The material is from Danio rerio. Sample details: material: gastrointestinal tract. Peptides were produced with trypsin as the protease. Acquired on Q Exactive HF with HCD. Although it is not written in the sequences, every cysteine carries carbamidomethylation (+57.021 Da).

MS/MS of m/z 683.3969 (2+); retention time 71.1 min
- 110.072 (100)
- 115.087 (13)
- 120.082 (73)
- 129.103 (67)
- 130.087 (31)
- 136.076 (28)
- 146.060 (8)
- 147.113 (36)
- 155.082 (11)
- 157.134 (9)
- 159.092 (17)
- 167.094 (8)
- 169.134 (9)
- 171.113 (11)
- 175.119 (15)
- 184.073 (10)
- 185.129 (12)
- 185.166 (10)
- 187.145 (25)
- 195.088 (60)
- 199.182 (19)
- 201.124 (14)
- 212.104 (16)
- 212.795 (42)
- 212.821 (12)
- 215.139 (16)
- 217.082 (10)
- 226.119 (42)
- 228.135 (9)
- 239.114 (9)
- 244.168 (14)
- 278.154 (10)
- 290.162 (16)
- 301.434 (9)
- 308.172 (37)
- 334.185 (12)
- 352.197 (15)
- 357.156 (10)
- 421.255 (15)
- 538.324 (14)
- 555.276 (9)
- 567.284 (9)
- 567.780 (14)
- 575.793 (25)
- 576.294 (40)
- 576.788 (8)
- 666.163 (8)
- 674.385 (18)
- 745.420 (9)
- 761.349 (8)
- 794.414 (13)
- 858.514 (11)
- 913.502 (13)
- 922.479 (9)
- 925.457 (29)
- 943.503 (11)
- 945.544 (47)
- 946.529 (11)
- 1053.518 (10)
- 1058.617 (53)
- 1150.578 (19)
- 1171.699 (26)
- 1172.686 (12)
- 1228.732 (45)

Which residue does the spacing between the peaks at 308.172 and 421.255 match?
They sit 113.083 apart, and that matches leucine or isoleucine (L/I) (residue mass 113.084).

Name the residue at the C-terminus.
Arginine [R].

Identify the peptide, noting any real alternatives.
HGILSIEQLISR, 99%

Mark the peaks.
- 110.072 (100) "H immonium"
- 115.087 (13) "?"
- 120.082 (73) "?"
- 129.103 (67) "?"
- 130.087 (31) "?"
- 136.076 (28) "?"
- 146.060 (8) "?"
- 147.113 (36) "?"
- 155.082 (11) "?"
- 157.134 (9) "?"
- 159.092 (17) "?"
- 167.094 (8) "a2"
- 169.134 (9) "?"
- 171.113 (11) "?"
- 175.119 (15) "y1"
- 184.073 (10) "?"
- 185.129 (12) "?"
- 185.166 (10) "?"
- 187.145 (25) "?"
- 195.088 (60) "b2"
- 199.182 (19) "?"
- 201.124 (14) "?"
- 212.104 (16) "?"
- 212.795 (42) "?"
- 212.821 (12) "?"
- 215.139 (16) "?"
- 217.082 (10) "?"
- 226.119 (42) "?"
- 228.135 (9) "?"
- 239.114 (9) "?"
- 244.168 (14) "?"
- 278.154 (10) "?"
- 290.162 (16) "b3-H2O"
- 301.434 (9) "?"
- 308.172 (37) "b3"
- 334.185 (12) "?"
- 352.197 (15) "?"
- 357.156 (10) "?"
- 421.255 (15) "b4"
- 538.324 (14) "?"
- 555.276 (9) "?"
- 567.284 (9) "?"
- 567.780 (14) "?"
- 575.793 (25) "?"
- 576.294 (40) "?"
- 576.788 (8) "?"
- 666.163 (8) "?"
- 674.385 (18) "parent-H2O++"
- 745.420 (9) "y6"
- 761.349 (8) "?"
- 794.414 (13) "?"
- 858.514 (11) "y7"
- 913.502 (13) "?"
- 922.479 (9) "?"
- 925.457 (29) "?"
- 943.503 (11) "?"
- 945.544 (47) "y8"
- 946.529 (11) "?"
- 1053.518 (10) "?"
- 1058.617 (53) "y9"
- 1150.578 (19) "?"
- 1171.699 (26) "y10"
- 1172.686 (12) "?"
- 1228.732 (45) "y11"

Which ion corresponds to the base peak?
The peak at m/z 110.072 is the ion H immonium, which here means the immonium ion of histidine.

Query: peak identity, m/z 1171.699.
You are looking at y10 at m/z 1171.699, which corresponds to the last 10 residues (ILSIEQLISR), charge 1+.

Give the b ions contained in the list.
b2, b3 and b4.